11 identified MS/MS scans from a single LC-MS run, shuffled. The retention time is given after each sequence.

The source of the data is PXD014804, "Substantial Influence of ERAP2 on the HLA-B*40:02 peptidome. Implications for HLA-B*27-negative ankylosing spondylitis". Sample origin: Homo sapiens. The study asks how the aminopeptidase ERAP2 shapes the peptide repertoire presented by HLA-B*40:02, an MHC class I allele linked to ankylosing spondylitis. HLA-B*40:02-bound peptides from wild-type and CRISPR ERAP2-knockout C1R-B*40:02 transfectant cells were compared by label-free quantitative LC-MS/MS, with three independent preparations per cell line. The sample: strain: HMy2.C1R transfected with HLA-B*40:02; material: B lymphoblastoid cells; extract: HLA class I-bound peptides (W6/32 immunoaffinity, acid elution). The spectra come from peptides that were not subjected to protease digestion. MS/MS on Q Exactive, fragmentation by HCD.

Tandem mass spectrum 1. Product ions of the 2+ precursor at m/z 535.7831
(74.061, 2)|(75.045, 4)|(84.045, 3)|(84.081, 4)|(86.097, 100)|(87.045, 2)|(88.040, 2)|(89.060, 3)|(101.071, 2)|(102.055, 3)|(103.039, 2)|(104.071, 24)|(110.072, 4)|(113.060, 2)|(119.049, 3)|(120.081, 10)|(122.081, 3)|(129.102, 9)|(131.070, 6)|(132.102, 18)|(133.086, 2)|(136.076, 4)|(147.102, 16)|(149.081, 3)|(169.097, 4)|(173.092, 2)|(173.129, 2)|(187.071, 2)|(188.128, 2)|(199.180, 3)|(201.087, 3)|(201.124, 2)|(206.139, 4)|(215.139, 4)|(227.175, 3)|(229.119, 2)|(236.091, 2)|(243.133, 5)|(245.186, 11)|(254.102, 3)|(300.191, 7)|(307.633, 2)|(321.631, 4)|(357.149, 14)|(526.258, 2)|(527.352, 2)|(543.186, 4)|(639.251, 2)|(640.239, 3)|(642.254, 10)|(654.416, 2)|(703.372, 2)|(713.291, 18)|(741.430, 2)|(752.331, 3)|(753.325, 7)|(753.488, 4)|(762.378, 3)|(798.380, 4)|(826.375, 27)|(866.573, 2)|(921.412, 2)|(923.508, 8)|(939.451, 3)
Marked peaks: 132.102 y1 +L; 245.186 y2 +L; 543.186 b4; 642.254 b5 +V; 321.631 b5²⁺; 713.291 b6 +A; 357.149 b6²⁺; 826.375 b7 +L; 939.451 b8 +L; 227.175 y2-H2O; 762.378 b7-CH4SO; 798.380 a7; 84.045 imm(E-H2O); 86.097 imm(L/I); 102.055 imm(E); 110.072 imm(H)
Sequence: HEEM(ox)VALLL [0.95]
tR = 78.4 min

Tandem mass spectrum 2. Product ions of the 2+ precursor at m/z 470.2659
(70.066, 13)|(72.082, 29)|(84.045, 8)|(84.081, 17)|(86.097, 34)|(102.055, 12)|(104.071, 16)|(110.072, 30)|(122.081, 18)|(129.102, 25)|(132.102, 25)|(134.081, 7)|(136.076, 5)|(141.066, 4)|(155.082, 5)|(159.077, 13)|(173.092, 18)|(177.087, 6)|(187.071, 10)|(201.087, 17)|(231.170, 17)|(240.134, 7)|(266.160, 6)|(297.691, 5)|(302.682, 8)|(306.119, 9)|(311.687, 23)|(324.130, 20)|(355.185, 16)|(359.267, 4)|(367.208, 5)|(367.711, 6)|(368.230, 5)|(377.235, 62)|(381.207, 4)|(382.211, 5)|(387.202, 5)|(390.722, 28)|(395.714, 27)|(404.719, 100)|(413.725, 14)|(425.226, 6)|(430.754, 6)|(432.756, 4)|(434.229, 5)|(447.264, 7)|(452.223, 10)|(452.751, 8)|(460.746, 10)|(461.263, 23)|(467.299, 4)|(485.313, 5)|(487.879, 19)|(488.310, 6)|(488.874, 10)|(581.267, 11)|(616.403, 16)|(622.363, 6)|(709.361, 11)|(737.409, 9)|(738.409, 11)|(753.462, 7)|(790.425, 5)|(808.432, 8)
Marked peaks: 132.102 y1 +L; 231.170 y2 +V; 359.267 y3 +K; 488.310 y4 +E; 616.403 y5 +K; 753.462 y6 +H; 377.235 y6²⁺; 187.071 b2 +GE; 324.130 b3 +H; 452.223 b4 +K; 581.267 b5 +E; 709.361 b6 +K; 355.185 b6²⁺; 808.432 b7 +V; 404.719 b7²⁺; 368.230 y6-H2O²⁺; 306.119 b3-H2O; 790.425 b7-H2O; 395.714 b7-H2O²⁺; 159.077 a2; 461.263 precursor-H2O²⁺; 266.160 internal-HK; 72.082 imm(V); 84.045 imm(E-H2O); 84.081 imm(K-NH3); 86.097 imm(L/I); 102.055 imm(E); 110.072 imm(H)
Sequence: GEHKEKVL [0.99]
tR = 13.6 min

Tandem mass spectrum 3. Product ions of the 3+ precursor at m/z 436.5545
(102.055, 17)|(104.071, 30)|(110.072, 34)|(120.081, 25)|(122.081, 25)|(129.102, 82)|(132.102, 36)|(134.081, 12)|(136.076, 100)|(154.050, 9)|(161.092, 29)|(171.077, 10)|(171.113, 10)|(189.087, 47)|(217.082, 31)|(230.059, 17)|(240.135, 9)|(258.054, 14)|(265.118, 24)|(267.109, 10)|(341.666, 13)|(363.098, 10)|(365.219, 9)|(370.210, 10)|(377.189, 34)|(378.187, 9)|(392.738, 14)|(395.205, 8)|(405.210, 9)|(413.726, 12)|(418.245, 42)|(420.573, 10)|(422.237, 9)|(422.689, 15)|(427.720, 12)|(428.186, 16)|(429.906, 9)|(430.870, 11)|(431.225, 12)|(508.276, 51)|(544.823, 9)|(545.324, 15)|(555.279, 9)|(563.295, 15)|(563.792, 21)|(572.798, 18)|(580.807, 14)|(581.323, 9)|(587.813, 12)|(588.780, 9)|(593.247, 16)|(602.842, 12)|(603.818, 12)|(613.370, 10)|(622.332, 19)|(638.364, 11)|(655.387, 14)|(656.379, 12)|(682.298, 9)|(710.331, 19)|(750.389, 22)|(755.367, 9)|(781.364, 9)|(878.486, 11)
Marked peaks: 132.102 y1 +L; 622.332 y5; 750.389 y6 +Q; 878.486 y7 +K; 508.276 y8²⁺ +H; 572.798 y9²⁺ +E; 588.780 b9²⁺; 171.113 y2-H2O; 563.792 y9-H2O²⁺; 265.118 a2; 395.205 internal-EHK; 102.055 imm(E); 110.072 imm(H); 136.076 imm(Y)
Sequence: YEHKQYRNGL [0.99]
tR = 25.1 min

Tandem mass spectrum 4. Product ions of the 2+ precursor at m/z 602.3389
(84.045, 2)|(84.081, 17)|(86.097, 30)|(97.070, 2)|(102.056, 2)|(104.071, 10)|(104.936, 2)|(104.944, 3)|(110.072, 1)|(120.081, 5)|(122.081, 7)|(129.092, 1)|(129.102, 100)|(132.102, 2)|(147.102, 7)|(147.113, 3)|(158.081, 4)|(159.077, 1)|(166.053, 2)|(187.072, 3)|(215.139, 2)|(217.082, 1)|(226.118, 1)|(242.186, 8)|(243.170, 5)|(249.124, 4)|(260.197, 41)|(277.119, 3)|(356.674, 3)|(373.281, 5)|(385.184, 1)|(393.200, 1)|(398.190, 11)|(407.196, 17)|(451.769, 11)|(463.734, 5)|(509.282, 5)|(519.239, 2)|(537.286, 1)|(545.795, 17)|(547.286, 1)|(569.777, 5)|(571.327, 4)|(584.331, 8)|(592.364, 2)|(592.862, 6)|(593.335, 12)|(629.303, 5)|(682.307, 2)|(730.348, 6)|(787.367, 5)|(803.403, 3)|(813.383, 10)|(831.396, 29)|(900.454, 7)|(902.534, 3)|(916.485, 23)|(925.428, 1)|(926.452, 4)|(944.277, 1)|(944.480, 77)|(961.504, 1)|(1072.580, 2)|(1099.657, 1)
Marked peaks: 132.102 y1 +L; 260.197 y2 +K; 373.281 y3 +I; 629.303 b5; 730.348 b6 +T; 831.396 b7 +T; 944.480 b8 +I; 1072.580 b9 +K; 242.186 y2-H2O; 243.170 y2-NH3; 356.674 b6-H2O²⁺; 813.383 b7-H2O; 407.196 b7-H2O²⁺; 463.734 b8-H2O²⁺; 803.403 a7; 916.485 a8; 593.335 precursor-H2O²⁺; 215.139 internal-TI; 84.045 imm(E-H2O); 84.081 imm(K-NH3); 86.097 imm(L/I); 102.056 imm(E)
Sequence: RENTQTTIKL [0.99]
tR = 42.4 min

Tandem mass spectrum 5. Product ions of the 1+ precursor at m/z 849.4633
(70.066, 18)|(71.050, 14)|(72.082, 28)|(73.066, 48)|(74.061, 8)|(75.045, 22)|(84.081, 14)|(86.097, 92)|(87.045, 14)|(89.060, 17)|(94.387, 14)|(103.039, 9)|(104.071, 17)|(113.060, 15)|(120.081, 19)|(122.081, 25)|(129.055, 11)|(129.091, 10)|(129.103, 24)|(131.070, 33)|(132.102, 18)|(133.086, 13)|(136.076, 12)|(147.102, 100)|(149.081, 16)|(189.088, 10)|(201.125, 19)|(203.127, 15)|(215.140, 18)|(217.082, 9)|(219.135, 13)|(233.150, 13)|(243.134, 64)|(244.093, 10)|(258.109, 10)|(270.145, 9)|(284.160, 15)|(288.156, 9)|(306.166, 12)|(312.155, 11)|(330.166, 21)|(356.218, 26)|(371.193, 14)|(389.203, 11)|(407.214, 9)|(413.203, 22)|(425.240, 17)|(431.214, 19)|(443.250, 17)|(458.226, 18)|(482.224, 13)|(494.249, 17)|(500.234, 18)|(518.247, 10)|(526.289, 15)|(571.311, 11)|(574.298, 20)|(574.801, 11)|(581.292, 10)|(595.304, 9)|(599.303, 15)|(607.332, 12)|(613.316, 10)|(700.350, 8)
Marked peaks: 132.102 y1 +L; 219.135 y2 +S; 306.166 y3 +S; 407.214 y4 +T; 494.249 y5 +S; 607.332 y6 +I; 243.134 b2 +LE; 356.218 b3 +I; 443.250 b4 +S; 201.125 y2-H2O; 288.156 y3-H2O; 389.203 y4-H2O; 425.240 b4-H2O; 526.289 b5-H2O; 613.316 b6-H2O; 700.350 b7-H2O; 215.140 a2; 312.155 internal-EIS-H2O; 330.166 internal-EIS; 431.214 internal-EIST; 74.061 imm(T); 86.097 imm(L/I)
Sequence: LEISTSSL [0.90]
tR = 71.5 min

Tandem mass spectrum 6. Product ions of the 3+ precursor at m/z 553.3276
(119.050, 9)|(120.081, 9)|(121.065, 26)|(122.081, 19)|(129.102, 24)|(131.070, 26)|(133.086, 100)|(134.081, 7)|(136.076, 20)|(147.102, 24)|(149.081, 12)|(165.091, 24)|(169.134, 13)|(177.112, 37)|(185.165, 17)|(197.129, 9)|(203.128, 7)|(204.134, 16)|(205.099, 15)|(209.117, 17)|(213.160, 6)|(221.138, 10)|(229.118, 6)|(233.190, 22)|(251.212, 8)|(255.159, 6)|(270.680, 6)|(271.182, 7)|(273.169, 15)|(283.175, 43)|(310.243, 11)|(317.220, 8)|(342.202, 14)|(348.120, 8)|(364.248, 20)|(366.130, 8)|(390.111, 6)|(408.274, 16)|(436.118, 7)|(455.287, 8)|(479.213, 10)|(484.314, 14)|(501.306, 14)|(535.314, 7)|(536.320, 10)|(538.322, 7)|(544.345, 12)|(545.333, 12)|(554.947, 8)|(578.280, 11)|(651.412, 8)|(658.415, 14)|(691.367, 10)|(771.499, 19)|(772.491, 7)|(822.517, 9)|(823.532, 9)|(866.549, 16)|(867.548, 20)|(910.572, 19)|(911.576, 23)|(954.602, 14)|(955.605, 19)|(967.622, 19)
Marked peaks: 204.134 y2 +KG; 317.220 y3 +I; 545.333 y5 +DI; 273.169 y5²⁺; 658.415 y6 +L; 771.499 y7 +I; 967.622 y9 +PV; 484.314 y9²⁺; 213.160 b2 +IV; 578.280 b5 +DSY; 691.367 b6 +L; 185.165 a2; 136.076 imm(Y)
Sequence: IVDSYLPVILDIIKG [0.90]
tR = 129.8 min

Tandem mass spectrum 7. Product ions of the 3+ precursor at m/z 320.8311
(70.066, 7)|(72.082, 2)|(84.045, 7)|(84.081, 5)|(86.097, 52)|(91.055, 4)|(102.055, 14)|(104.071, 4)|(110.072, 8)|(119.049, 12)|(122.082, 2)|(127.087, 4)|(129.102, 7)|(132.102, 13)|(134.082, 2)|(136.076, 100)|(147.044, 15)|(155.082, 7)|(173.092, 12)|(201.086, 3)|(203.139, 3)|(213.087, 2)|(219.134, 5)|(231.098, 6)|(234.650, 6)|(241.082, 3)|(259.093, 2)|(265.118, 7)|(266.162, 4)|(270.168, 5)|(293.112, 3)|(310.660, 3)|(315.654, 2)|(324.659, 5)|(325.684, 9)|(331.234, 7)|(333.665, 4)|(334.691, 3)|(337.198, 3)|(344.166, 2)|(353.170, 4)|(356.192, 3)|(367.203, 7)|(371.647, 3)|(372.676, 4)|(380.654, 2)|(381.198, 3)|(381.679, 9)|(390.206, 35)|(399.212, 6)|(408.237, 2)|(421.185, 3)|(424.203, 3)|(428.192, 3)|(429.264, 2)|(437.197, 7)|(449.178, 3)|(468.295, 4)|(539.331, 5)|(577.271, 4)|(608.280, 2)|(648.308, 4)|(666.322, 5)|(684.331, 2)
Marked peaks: 132.102 y1 +L; 203.139 y2 +A; 331.234 y3 +K; 468.295 y4 +H; 234.650 y4²⁺; 539.331 y5 +A; 270.168 y5²⁺; 334.691 y6²⁺ +E; 399.212 y7²⁺ +E; 293.112 b2 +YE; 325.684 y6-H2O²⁺; 390.206 y7-H2O²⁺; 265.118 a2; 173.092 internal-EA-CO; 201.086 internal-EA; 231.098 internal-EE-CO; 241.082 internal-EE-H2O; 259.093 internal-EE; 266.162 internal-HK; 337.198 internal-AHK; 408.237 internal-AHKA; 84.045 imm(E-H2O); 84.081 imm(K-NH3); 86.097 imm(L/I); 102.055 imm(E); 110.072 imm(H); 136.076 imm(Y)
Sequence: YEEAHKAL [0.99]
tR = 24.0 min

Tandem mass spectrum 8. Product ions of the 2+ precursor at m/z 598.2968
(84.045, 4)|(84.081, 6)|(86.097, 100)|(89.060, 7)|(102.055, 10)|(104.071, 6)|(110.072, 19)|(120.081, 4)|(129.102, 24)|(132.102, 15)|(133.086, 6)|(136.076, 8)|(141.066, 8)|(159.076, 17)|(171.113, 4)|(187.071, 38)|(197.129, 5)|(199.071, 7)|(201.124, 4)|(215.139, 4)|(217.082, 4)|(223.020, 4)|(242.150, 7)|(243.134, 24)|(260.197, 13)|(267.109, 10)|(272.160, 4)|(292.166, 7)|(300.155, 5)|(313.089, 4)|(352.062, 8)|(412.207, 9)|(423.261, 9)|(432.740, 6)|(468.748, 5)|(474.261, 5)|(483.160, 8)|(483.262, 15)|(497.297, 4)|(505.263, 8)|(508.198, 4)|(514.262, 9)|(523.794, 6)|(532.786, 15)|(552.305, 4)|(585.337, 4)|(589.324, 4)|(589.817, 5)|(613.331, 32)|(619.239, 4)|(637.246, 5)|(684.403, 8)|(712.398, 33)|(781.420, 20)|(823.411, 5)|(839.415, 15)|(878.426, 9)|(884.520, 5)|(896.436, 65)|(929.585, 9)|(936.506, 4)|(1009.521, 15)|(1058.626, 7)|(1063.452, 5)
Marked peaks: 132.102 y1 +I; 260.197 y2 +K; 423.261 y3 +Y; 552.305 y4 +E; 839.415 y7 +GTE; 896.436 y8 +G; 1009.521 y9 +I; 505.263 y9²⁺; 187.071 b2 +GE; 300.155 b3 +I; 878.426 y8-H2O; 159.076 a2; 272.160 a3; 171.113 internal-IG; 215.139 internal-EI-CO; 243.134 internal-EI; 292.166 internal-YK; 84.045 imm(E-H2O); 84.081 imm(K-NH3); 86.097 imm(L/I); 102.055 imm(E); 136.076 imm(Y)
Sequence: GEIGGTEEYKI [0.99]
tR = 56.9 min

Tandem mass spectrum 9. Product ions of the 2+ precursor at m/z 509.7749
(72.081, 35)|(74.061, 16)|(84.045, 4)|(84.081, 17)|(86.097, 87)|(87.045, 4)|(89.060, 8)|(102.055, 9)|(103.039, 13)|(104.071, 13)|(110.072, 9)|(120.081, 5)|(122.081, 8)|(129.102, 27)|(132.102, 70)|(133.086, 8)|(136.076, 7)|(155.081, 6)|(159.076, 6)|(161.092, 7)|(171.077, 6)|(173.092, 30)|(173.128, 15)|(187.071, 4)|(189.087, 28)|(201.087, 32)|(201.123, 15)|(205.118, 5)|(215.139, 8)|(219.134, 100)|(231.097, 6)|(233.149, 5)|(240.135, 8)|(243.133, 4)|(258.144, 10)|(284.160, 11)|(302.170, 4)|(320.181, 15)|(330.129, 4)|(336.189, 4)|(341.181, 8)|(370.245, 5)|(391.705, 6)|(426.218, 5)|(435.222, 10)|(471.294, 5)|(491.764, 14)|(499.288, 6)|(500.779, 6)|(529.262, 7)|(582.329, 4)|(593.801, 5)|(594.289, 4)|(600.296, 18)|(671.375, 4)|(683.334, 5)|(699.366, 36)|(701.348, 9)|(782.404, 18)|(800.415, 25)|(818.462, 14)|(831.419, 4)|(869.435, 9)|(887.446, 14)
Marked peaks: 132.102 y1 +L; 219.134 y2 +S; 320.181 y3 +T; 818.462 y8; 201.087 b2 +AE; 330.129 b3 +E; 529.262 b5 +KA; 600.296 b6 +A; 699.366 b7 +V; 800.415 b8 +T; 887.446 b9 +S; 201.123 y2-H2O; 302.170 y3-H2O; 341.181 b7-H2O²⁺; 782.404 b8-H2O; 391.705 b8-H2O²⁺; 869.435 b9-H2O; 435.222 b9-H2O²⁺; 173.092 a2; 671.375 a7; 161.092 internal-TS-CO; 171.077 internal-TS-H2O; 189.087 internal-TS; 240.135 internal-EK-H2O; 258.144 internal-EK; 370.245 internal-KAAV; 72.081 imm(V); 74.061 imm(T); 84.045 imm(E-H2O); 84.081 imm(K-NH3); 86.097 imm(L/I); 102.055 imm(E)
Sequence: AEEKAAVTSL [0.99]
tR = 41.7 min

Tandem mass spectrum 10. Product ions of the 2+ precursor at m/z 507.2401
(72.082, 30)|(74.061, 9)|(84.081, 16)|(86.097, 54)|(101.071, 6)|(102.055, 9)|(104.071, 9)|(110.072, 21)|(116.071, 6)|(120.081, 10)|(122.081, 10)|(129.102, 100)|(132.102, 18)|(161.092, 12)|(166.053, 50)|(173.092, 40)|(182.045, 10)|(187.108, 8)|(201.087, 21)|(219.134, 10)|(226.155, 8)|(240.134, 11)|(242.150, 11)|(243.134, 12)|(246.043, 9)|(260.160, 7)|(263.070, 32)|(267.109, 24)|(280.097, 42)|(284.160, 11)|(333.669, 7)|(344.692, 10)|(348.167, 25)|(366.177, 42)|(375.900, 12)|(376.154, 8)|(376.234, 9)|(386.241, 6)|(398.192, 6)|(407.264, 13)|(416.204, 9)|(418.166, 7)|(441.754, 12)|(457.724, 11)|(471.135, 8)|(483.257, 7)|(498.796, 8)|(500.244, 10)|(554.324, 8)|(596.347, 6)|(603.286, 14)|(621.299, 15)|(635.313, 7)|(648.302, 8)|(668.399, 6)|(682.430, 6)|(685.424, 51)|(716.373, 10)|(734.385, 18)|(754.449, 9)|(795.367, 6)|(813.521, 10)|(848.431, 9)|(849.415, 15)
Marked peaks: 166.053 y1 +M(ox); 280.097 y2 +N; 648.302 y6; 267.109 b2 +HE; 366.177 b3 +V; 621.299 b6 +PGT; 734.385 b7 +L; 848.431 b8 +N; 263.070 y2-NH3; 376.154 y3-NH3; 348.167 b3-H2O; 603.286 b6-H2O; 716.373 b7-H2O; 416.204 b8-NH3²⁺; 483.257 internal-PGTLN; 72.082 imm(V); 74.061 imm(T); 86.097 imm(L/I); 102.055 imm(E); 110.072 imm(H)
Sequence: HEVPGTLNM(ox) [0.99]
tR = 33.0 min

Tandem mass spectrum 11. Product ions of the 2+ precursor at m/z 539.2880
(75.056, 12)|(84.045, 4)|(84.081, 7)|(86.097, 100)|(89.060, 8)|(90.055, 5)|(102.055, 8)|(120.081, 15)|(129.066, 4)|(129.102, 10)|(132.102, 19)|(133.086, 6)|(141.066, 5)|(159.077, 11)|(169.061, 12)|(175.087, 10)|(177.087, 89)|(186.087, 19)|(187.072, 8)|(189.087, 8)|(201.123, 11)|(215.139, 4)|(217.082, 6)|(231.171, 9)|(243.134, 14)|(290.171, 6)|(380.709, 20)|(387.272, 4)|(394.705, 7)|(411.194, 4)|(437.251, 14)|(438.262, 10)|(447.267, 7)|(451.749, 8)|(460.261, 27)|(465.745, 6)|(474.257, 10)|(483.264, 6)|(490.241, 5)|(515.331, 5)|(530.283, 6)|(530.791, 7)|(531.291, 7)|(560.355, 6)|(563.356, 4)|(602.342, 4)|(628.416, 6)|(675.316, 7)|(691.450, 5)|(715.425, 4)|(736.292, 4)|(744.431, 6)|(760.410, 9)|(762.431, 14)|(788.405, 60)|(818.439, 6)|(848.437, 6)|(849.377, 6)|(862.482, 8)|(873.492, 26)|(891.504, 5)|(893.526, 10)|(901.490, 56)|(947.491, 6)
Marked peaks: 90.055 y1 +A; 177.087 y2 +S; 290.171 y3 +I; 744.431 y7; 891.504 y8 +F; 187.072 b2 +GE; 490.241 b4 +FR; 675.316 b6 +QG; 788.405 b7 +L; 394.705 b7²⁺; 901.490 b8 +I; 873.492 y8-H2O; 437.251 y8-H2O²⁺; 169.061 b2-H2O; 159.077 a2; 760.410 a7; 530.283 precursor-H2O²⁺; 186.087 internal-QG; 201.123 internal-IS; 84.045 imm(E-H2O); 86.097 imm(L/I); 102.055 imm(E); 120.081 imm(F)
Sequence: GEFRQGLISA [0.99]
tR = 56.7 min